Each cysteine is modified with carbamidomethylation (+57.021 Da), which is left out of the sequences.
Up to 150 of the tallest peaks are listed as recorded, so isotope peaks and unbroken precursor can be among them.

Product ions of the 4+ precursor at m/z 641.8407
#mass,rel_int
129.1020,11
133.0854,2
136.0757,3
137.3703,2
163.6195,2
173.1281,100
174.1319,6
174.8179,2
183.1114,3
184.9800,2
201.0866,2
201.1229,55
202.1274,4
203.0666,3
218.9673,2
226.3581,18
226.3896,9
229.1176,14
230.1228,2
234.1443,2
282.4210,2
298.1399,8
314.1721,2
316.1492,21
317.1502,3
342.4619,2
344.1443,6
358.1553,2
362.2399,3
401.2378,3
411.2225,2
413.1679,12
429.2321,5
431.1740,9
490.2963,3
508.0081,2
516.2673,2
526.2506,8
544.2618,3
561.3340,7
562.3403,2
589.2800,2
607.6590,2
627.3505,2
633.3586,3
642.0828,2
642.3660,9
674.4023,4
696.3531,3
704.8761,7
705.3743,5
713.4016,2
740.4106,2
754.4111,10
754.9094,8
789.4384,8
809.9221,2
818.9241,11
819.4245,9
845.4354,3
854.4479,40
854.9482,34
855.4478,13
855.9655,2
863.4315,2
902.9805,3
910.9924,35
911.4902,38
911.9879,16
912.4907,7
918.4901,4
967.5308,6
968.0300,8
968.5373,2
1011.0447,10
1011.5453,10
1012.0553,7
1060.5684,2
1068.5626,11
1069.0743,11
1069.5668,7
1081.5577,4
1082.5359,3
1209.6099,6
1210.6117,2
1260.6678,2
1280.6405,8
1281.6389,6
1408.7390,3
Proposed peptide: SLDLDSIIAEVKAQYEDIAQKSK [99%]
Modifications: none | Molecular formula: C112H186N28O40 | Calculated monoisotopic mass: 2563.3381 Da | Mass error: -1.7 ppm | Explained intensity: 84%
Fragment annotation: 129.1020 [y1-H2O], 136.0757 [imm(Y)], 173.1281 [a2], 174.1319 [a2 13C], 183.1114 [b2-H2O], 201.0866 [int(AE)], 201.1229 [b2], 202.1274 [b2 13C], 203.0666 [int(DS)], 229.1176 [int(LD)], 230.1228 [int(LD) 13C], 234.1443 [y2], 298.1399 [b3-H2O], 314.1721 [int(IAE)], 316.1492 [b3], 317.1502 [b3 13C], 344.1443 [int(DLD)], 362.2399 [y3], 401.2378 [a4], 411.2225 [b4-H2O], 429.2321 [b4], 431.1740 [int(DLDS)], 490.2963 [y4], 516.2673 [a5], 526.2506 [b5-H2O], 544.2618 [b5], 561.3340 [y5], 562.3403 [y5 13C], 607.6590 [y16(3+)], 696.3531 [y12-NH3(2+)], 704.8761 [y12(2+)], 705.3743 [y12(2+) 13C], 754.4111 [y13(2+)], 754.9094 [y13(2+) 13C], 789.4384 [y7], 809.9221 [y14-H2O(2+)], 818.9241 [y14(2+)], 819.4245 [y14(2+) 13C], 845.4354 [y15-H2O(2+)], 854.4479 [y15(2+)], 854.9482 [y15(2+) 13C], 855.4478 [precursor(3+)], 910.9924 [y16(2+)], 911.4902 [y16(2+) 13C], 911.9879 [y16(2+) 13C2], 912.4907 [y16(2+) 13C3], 918.4901 [y8], 967.5308 [y17(2+)], 968.0300 [y17(2+) 13C], 968.5373 [y17(2+) 13C2], 1011.0447 [y18(2+)], 1011.5453 [y18(2+) 13C], 1012.0553 [y18(2+) 13C2], 1068.5626 [y19(2+)], 1081.5577 [y9], 1209.6099 [y10], 1210.6117 [y10 13C], 1280.6405 [y11], 1281.6389 [y11 13C], 1408.7390 [y12]

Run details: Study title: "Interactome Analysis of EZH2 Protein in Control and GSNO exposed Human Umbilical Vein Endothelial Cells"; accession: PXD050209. Species: Homo sapiens. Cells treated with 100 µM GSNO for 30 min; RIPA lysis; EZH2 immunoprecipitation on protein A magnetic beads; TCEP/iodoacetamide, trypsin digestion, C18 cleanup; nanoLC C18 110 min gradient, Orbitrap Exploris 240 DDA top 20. Conditions of this sample: strain: HUVEC; material: endothelial cell lysate; extract: EZH2 immunoprecipitate. The digestion used trypsin. Run on Orbitrap Exploris 240, fragmented with HCD.